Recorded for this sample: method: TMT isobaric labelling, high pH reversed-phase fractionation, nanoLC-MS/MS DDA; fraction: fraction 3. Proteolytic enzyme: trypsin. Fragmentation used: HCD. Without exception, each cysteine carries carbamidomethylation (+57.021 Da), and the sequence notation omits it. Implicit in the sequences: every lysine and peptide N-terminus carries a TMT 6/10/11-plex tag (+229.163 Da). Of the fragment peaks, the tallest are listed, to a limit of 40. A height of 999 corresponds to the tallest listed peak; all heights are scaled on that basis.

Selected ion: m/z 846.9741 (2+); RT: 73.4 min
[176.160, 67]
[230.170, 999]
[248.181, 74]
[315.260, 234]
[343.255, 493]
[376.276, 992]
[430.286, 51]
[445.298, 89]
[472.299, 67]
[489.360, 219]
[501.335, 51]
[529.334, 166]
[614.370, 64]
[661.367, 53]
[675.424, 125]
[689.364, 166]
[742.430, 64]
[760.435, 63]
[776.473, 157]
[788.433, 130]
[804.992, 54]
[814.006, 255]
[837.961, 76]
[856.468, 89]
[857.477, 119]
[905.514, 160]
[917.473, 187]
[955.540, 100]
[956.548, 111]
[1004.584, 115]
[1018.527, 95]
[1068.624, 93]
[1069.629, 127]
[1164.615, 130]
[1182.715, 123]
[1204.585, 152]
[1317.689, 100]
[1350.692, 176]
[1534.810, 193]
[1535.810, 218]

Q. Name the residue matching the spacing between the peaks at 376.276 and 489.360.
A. It works out to 113.084, which fits leucine or isoleucine (L/I) (residue mass 113.084).

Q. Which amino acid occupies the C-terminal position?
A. Lysine [K].

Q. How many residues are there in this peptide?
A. Residues: 10.

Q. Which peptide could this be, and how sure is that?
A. LWCVETGEIK
Chance of being right: 99%

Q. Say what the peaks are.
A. 376.276: y1+ | 489.360: y2+ | 675.424: y4+ | 776.473: y5+ | 905.514: y6+ | 1004.584: y7+ | 1164.615: y8+ | 1350.692: y9+ | 343.255: b1+ | 529.334: b2+ | 689.364: b3+ | 788.433: b4+ | 917.473: b5+ | 1018.527: b6+ | 1204.585: b8+ | 315.260: a1+ | 501.335: a2+ | 661.367: a3+ | 760.435: a4+ | 837.961: parent-H2O++ | 230.170: cleaved tag

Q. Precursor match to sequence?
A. That is an error of +0.8 ppm, since the calculated m/z is 846.9734.